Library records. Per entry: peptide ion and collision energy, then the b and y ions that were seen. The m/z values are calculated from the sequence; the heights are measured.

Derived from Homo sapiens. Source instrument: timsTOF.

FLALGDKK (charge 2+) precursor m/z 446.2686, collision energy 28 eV
261.160 23 b2
275.208 43 y2
332.197 18 b3
390.235 18 y3
445.281 8 b4
447.256 49 y4
560.340 17 y5
631.377 100 y6
744.461 42 y7

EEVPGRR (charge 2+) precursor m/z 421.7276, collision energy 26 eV
259.092 72 b2
358.161 66 b3
388.242 100 y3
485.294 96 y4
584.363 26 y5
668.336 56 b6
713.405 72 y6

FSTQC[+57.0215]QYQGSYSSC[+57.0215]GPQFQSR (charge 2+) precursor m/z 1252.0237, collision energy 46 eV
752.303 65 b6
762.389 100 y6
819.411 56 y7
979.441 57 y8
1043.425 43 b8
1153.505 57 y10
1187.479 47 b10
1316.569 52 y11